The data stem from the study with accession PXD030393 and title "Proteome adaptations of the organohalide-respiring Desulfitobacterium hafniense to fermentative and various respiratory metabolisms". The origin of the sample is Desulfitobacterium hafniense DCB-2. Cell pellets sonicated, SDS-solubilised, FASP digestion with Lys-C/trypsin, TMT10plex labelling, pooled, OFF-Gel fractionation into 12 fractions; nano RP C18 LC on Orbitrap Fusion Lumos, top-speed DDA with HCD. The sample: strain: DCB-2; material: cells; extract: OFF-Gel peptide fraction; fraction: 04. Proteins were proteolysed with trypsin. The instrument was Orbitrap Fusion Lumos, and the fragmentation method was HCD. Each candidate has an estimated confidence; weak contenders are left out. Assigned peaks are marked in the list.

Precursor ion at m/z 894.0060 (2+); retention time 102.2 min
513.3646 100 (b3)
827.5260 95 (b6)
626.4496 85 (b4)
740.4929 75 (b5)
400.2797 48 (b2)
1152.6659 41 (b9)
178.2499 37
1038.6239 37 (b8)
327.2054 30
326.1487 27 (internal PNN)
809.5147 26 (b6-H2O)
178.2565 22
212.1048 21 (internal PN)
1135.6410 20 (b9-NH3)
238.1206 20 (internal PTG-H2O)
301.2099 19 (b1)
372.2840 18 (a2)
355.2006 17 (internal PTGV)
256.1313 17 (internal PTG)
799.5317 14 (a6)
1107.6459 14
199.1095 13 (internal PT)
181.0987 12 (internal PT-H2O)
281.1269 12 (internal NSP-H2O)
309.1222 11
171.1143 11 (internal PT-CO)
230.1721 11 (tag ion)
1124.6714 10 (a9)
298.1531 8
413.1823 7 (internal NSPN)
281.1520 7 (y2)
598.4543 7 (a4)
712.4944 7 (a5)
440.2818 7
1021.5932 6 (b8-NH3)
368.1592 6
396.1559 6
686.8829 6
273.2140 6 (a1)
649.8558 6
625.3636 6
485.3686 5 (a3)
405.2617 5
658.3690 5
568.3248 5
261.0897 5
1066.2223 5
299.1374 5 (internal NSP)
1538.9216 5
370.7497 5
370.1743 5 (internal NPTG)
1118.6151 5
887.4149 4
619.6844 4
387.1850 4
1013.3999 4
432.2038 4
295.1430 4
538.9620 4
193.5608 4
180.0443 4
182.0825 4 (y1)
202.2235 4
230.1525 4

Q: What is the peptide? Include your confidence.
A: [TMT6plex]-AVLINSPNNPTGVVY, high, 99%

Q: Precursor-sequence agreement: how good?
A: Calculated m/z: 893.9987; error: +8.2 ppm.

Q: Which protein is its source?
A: Aminotransferase (Dhaf_2311, B8FTA8), residues 172 to 186.

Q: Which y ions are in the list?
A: y1 and y2.